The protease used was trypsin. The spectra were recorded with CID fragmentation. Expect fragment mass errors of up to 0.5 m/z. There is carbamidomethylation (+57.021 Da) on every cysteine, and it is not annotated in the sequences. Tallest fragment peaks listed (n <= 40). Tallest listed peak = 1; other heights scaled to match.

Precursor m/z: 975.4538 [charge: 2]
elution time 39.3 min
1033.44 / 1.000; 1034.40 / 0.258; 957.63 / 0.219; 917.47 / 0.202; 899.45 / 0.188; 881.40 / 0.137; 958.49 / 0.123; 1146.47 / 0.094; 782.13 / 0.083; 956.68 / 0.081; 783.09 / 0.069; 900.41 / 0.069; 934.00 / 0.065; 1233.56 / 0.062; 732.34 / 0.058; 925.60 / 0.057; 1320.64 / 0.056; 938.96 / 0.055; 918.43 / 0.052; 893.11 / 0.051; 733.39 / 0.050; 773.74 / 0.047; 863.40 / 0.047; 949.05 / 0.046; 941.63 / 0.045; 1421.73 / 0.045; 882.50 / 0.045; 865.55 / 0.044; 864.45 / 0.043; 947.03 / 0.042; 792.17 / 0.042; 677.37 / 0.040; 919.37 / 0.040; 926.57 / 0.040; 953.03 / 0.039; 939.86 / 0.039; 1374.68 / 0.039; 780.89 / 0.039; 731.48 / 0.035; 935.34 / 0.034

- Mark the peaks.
  677.37 y(6) | 899.45 b(9)-H2O | 917.47 b(9) | 947.03 y(18)^2 | 1033.44 y(10) | 1034.40 y(10)+i | 1146.47 y(11) | 1233.56 y(12) | 1320.64 y(13) | 1421.73 y(14)

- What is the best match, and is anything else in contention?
  GQTLETSSLPGSDSTEANR
Reliability: 99%

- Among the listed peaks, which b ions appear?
  b9.

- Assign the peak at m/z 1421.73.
  The ion y(14) accounts for m/z 1421.73: the last 14 residues (TSSLPGSDSTEANR), charge 1+.

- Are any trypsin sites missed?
  No missed cleavages.

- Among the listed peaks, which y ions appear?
  y6, y10, y11, y12, y13, y14 and y18.